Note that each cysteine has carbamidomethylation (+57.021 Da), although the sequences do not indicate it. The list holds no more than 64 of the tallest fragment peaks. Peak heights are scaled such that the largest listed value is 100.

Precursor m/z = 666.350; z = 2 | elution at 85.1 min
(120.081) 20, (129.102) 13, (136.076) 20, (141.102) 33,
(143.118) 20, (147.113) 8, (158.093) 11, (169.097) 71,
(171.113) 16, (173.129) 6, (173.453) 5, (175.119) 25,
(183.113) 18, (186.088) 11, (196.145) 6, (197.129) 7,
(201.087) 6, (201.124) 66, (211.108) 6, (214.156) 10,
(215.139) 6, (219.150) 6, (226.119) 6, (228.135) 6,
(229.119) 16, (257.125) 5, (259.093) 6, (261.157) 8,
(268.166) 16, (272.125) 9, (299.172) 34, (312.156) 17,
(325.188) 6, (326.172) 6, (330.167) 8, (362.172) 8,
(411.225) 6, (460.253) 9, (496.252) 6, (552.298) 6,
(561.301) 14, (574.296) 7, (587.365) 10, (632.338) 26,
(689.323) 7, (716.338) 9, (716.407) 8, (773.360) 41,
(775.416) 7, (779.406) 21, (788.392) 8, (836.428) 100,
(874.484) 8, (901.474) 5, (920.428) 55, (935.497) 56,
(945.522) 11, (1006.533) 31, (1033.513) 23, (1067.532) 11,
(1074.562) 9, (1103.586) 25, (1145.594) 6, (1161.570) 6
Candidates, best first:
* DIPAVGFATGVER	firm
Modified residues: none | Monoisotopic mass: 1330.6881 Da | Bonds covered: 9 of 12 | Observed mass: 1330.685 Da | Order not shown by the fragments: D1-I2, G10-E12
Labelled peaks:
* 120.081 = immonium F
* 141.102 = int PA-CO
* 143.118 = int AV-CO
* 158.093 = y(1)-NH3
* 169.097 = int PA
* 171.113 = int AV
* 175.119 = y(1)
* 201.124 = a(2)
* 211.108 = b(2)-H2O
* 228.135 = int AVG
* 229.119 = b(2)
* 268.166 = int PAV
* 325.188 = int PAVG
* 326.172 = b(3)
* 460.253 = y(4)
* 552.298 = y(11)++
* 561.301 = y(5)
* 632.338 = y(6)
* 779.406 = y(7)
* 836.428 = y(8)
* 935.497 = y(9)
* 1006.533 = y(10)
* 1103.586 = y(11)
Probable co-eluting peptide: NAAEAVNELMIR [z=2] - b(2) 186.088, b(3) 257.125, y(6) 775.416, y(7) 874.484, y(8) 945.522, y(9) 1074.562, y(10) 1145.594

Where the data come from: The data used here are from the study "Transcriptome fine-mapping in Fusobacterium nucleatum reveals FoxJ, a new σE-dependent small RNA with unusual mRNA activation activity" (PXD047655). Source organism: Fusobacterium nucleatum subsp. nucleatum ATCC 23726. Proteins were subjected to digestion with trypsin. Fragmentation was carried out by HCD, with Orbitrap Fusion as the instrument.